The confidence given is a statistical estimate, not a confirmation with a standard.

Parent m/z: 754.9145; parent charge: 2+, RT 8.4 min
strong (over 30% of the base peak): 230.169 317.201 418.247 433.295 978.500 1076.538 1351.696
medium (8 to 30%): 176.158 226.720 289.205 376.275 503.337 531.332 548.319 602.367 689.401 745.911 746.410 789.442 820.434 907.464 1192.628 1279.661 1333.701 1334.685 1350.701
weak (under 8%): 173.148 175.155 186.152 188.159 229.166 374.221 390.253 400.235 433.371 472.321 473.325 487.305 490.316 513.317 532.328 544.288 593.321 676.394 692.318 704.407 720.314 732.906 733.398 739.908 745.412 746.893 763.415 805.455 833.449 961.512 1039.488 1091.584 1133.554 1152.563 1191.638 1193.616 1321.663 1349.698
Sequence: [+229.1629]-STIASGSQDGK[+229.1629]
Match probability: 99%
Also possible: none close
Modifications: a TMT 6/10/11-plex tag on the N-terminus and a TMT 6/10/11-plex tag on K11; Formula: C57[13C]8H111N15[15N]2O23; Matched intensity: 67%; Bond coverage: 10 of 10
Annotated peaks: 376.275 = y1 +K[+229.1629]; 433.295 = y2 +G; 548.319 = y3 +D; 763.415 = y5 +SQ; 820.434 = y6 +G; 907.464 = y7 +S; 978.500 = y8 +A; 1091.584 = y9 +I; 1192.628 = y10 +T; 317.201 = b1 +[+229.1629]-S; 418.247 = b2 +T; 531.332 = b3 +I; 602.367 = b4 +A; 689.401 = b5 +S; 833.449 = b7 +GS; 961.512 = b8 +Q; 1076.538 = b9 +D; 1133.554 = b10 +G; 400.235 = b2-H2O; 513.317 = b3-H2O; 289.205 = a1; 390.253 = a2; 503.337 = a3; 805.455 = a7; 745.911 = precursor-H2O^2; 230.169 = whole tag; 532.328 = b3+i; 746.410 = precursor-H2O^2+i; 1193.616 = y10+i

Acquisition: This sample is of Arabidopsis thaliana origin. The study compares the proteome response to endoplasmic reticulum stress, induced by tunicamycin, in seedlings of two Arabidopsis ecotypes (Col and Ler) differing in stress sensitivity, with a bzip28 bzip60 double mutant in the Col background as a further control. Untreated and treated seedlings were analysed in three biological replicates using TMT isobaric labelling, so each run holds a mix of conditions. Digested with trypsin. Data were collected with HCD fragmentation on Q Exactive.